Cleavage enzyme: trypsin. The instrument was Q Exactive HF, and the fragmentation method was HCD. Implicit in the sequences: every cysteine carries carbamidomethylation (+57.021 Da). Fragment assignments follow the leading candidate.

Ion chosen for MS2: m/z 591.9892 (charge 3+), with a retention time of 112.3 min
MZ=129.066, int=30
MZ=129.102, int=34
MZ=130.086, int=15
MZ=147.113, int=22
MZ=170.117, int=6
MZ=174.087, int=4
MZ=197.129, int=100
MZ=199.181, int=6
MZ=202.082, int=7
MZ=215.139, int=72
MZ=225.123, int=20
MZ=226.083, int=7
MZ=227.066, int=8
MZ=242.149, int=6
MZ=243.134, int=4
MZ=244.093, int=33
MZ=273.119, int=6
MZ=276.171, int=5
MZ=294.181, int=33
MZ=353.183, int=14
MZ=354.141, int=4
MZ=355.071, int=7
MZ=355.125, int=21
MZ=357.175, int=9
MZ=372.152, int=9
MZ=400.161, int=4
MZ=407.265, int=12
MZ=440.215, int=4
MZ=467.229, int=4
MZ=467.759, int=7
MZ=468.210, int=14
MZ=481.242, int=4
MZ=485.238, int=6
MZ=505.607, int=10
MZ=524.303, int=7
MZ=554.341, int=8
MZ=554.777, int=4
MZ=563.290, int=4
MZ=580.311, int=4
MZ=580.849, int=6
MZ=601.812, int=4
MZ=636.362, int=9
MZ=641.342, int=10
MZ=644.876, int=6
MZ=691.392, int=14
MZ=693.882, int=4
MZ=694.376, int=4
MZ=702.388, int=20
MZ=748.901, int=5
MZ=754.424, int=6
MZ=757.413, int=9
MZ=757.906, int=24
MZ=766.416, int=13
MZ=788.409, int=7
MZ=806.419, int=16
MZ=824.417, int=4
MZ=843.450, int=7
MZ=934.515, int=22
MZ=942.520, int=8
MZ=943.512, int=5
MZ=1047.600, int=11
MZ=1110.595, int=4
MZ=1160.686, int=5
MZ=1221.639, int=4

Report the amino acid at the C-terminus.
Lysine (K).

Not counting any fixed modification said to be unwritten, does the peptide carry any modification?
The answer is no.

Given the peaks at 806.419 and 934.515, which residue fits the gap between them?
The gap is 128.096, which matches lysine (K), residue mass 128.095.

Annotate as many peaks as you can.
129.102: y1-18
130.086: y1-17
147.113: y1
215.139: a2
225.123: b2-18
242.149: int(IQ)
243.134: b2
244.093: int(QD)
276.171: y2-18
294.181: y2
353.183: b3-18
357.175: int(IQD)
372.152: int(QDQ)
400.161: int(DHF)
407.265: y3
467.759: y7^2
468.210: b4-18
485.238: int(IQDQ)
524.303: y8^2
580.849: y9^2
601.812: b10-18^2
636.362: y10-17^2
644.876: y10^2
691.392: y5
702.388: y11^2
757.413: y12-18^2
757.906: y12-17^2
766.416: y12^2
788.409: y6-18
806.419: y6
934.515: y7
1047.600: y8
1160.686: y9

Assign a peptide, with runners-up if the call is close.
- EIQDQLIKDHFLFK	0.99

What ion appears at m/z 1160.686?
Peak m/z 1160.686 -> y9: the last 9 residues (LIKDHFLFK), charge 1+.

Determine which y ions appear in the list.
y1, y2, y3, y5, y6, y7, y8, y9, y10, y11 and y12.

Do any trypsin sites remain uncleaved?
1, after K8.